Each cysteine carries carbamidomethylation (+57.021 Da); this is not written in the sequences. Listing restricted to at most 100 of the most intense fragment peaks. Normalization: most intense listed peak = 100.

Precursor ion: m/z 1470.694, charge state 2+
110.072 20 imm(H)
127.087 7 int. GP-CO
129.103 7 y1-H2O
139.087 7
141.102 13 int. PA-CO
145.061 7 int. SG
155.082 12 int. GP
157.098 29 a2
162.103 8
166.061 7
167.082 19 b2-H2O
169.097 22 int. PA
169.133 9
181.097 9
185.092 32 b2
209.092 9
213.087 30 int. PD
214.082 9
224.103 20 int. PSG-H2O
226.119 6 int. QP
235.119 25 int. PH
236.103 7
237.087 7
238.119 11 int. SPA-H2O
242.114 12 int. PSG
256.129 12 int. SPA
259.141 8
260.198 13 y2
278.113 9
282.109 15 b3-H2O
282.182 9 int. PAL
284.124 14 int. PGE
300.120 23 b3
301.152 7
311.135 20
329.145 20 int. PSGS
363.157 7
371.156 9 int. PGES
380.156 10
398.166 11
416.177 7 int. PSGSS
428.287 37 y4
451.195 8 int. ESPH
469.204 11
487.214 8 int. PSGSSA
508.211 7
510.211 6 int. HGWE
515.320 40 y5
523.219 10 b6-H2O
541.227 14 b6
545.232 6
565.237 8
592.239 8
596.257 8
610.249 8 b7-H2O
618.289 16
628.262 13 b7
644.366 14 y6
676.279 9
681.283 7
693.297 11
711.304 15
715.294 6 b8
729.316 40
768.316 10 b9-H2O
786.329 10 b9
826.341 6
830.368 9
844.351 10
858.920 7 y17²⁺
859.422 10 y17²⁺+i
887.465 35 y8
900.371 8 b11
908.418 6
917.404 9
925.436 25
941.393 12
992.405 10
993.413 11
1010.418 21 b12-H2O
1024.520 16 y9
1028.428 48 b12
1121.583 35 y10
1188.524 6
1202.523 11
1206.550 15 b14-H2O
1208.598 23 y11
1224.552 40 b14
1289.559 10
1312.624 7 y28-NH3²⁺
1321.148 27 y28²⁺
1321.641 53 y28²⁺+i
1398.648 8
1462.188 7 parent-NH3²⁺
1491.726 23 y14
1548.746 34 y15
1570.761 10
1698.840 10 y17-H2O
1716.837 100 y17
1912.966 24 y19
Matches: {"SPDPSGSSAGGQPVPAGPGESPHGWESPALK": "secure"}
Modifications: none
Elemental formula: C127H190N36O45
Monoisotopic mass: 2939.3686 Da
Explained intensity: 72%
Backbone bonds with an ion: 19 of 30
Organism: Homo sapiens
Precursor neutral mass: 2939.373 Da
Order not shown by the fragments: S1-P2, P4-G6, P13-V14, P15-A16, P18-E20, G24-W25, P28-A29, L30-K31

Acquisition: Species: Homo sapiens. Protease used: trypsin. Fragmented using HCD.